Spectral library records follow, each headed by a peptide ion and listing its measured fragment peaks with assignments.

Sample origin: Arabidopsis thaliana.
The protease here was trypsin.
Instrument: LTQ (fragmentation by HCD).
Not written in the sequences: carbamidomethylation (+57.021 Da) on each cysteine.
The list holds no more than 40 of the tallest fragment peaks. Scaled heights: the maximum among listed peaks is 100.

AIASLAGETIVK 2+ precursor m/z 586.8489
157.133	100% a2
185.128	64% b2
120.081	44%
147.112	44% y1
125.071	39%
717.412	34% y7
256.142	33%
284.138	33%
904.434	32%
129.102	32% y1-H2O
143.117	31%
472.196	30%
171.113	30%
988.567	29% y10
833.397	27%
294.155	27%
110.071	26%
237.134	26%
889.414	25%
130.086	25% y1-NH3
646.375	23% y6
175.119	23%
201.123	22%
701.418	22%
136.075	20%
102.055	20% imm(E)
673.339	19%
325.186	19% b4-H2O
747.381	18%
159.091	18%
187.144	17%
331.234	17%
270.180	17%
197.128	16%
917.526	15% y9
133.086	15%
343.197	14% b4
254.149	14%
755.335	14%
169.133	14%
How sure: 0.99

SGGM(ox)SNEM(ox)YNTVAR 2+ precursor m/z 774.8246
246.155	100% y2
202.082	81% b3
175.119	68% y1
723.377	56% y6
349.117	55% b4
560.316	51% y5
446.270	49% y4
1200.530	41% y10
870.412	41% y7
345.223	38% y3
529.260	37%
999.452	33% y8
1136.531	30% y10-CH4SO
806.412	30% y7-CH4SO
1113.495	28% y9
935.456	25% y8-CH4SO
257.124	25%
458.222	23%
1049.504	20% y9-CH4SO
487.250	19%
216.098	18% internal NT
136.075	16% imm(Y)
205.064	15% internal GM(ox)
314.171	14%
317.218	14%
757.422	14%
734.316	14%
145.060	12% b2
285.118	12% b4-CH4SO
331.163	12%
466.228	12%
232.140	12%
1119.501	12%
418.138	11% b5-H2O
742.824	11% precursor-CH4SO++
515.156	11%
300.154	11%
846.440	11%
670.796	11%
1183.498	10% y10-NH3
How sure: 0.99